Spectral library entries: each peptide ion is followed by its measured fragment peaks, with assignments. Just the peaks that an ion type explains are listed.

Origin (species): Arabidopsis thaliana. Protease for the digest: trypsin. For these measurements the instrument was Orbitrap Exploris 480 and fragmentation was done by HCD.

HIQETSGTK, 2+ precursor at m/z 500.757
129.103 422 y1-H2O
130.087 165 y1-NH3
147.113 242 y1
223.156 999 a2
248.162 119 y2
251.151 378 b2
305.183 129 y3
392.216 82 y4
491.753 91 p-H2O^2
493.263 175 y5
622.302 123 y6
732.357 225 y7-H2O
733.342 228 y7-NH3
750.365 528 y7
863.451 394 y8
Estimated confidence: 99%

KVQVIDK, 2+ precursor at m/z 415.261
129.103 999 y1-H2O
130.087 239 y1-NH3
147.113 352 y1
200.140 68 int VQ-CO
228.135 242 int VQ
228.171 60 b2
244.130 136 y2-H2O
262.140 239 y2
327.205 87 int VQV
339.204 108 b3-NH3
375.226 159 y3
406.749 222 p-NH3^2
455.299 124 b4
474.293 134 y4
568.384 48 b5
585.328 88 y5-NH3
602.353 183 y5
683.412 85 b6
701.420 353 y6
Estimated confidence: 99%

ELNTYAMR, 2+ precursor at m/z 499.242
136.076 99 imm. Y
158.093 44 y1-NH3
175.120 281 y1
188.104 79 int NT-CO
198.088 62 int NT-H2O
215.140 883 a2
216.099 107 int NT
225.124 184 b2-H2O
228.135 35 int LN
243.135 101 b2
289.134 77 y2-NH3
306.160 201 y2
339.167 156 b3-H2O
360.171 58 y3-NH3
369.175 110 y6-H2O^2
369.667 100 y6-NH3^2
377.198 631 y3
440.215 104 b4-H2O
540.261 651 y4
623.298 41 y5-H2O
641.310 512 y5
737.342 151 y6-H2O
738.328 255 y6-NH3
755.353 999 y6
Estimated confidence: 99%

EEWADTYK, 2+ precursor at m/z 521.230
129.103 206 y1-H2O
130.087 103 y1-NH3
136.076 148 imm. Y
147.113 247 y1
159.092 999 imm. W
231.099 302 a2
241.083 141 b2-H2O
259.093 103 b2
288.120 96 int ADT
310.177 187 y2
373.152 53 int WAD
383.675 258 y6-NH3^2
411.225 236 y3
427.163 84 b3-H2O
508.244 53 y4-H2O
526.252 350 y4
579.279 52 y5-H2O
597.290 714 y5
783.370 540 y6
Estimated confidence: 99%